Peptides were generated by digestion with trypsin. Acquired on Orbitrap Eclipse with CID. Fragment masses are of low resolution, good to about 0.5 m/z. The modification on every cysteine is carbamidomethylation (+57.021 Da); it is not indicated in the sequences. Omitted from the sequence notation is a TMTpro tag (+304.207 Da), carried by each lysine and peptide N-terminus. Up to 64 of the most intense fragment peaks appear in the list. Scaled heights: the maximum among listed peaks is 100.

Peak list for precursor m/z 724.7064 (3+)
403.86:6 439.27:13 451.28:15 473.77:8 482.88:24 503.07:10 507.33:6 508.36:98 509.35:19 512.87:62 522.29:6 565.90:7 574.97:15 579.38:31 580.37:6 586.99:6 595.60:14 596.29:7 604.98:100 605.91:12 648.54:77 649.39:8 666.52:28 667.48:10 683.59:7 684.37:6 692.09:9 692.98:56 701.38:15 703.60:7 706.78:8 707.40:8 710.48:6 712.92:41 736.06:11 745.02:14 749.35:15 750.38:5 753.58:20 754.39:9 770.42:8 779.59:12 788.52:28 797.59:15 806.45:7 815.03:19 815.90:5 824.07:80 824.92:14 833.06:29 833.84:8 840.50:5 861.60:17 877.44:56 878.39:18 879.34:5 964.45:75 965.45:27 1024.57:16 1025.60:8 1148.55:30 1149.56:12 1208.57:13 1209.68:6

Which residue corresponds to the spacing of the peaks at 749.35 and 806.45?
Observed 57.10, residue mass 57.02, matched to glycine (G).

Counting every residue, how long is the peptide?
The peptide is 19 residues long.

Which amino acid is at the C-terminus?
The residue is lysine (K).

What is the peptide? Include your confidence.
GGSGGEGASPSPSSSSAGK
Assignment confidence: confident

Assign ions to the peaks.
451.28: y1; 473.77: b9-H2O²⁺; 482.88: b9²⁺; 508.36: y2; 509.35: y2+i; 512.87: y8²⁺; 522.29: b10-H2O²⁺; 565.90: b11-H2O²⁺; 574.97: b11²⁺; 579.38: y3; 580.37: y3+i; 604.98: y10²⁺; 648.54: y11²⁺; 666.52: y4; 667.48: y4+i; 701.38: b14-H2O²⁺; 710.48: b14²⁺; 745.02: b15-H2O²⁺; 749.35: b6; 750.38: b6+i; 753.58: y5; 754.39: y5+i; 788.52: b16-H2O²⁺ or b7-H2O; 797.59: b16²⁺; 806.45: b7; 824.07: b17-H2O²⁺; 833.06: b17²⁺; 840.50: y6; 861.60: b18²⁺; 877.44: b8 or y17²⁺; 964.45: b9; 965.45: b9+i; 1024.57: y8; 1025.60: y8+i; 1148.55: b11; 1149.56: b11+i; 1208.57: y10; 1209.68: y10+i

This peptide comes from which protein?
Microtubule cross-linking factor 3 (MTCL3, Q5TF21), residues 207 to 225.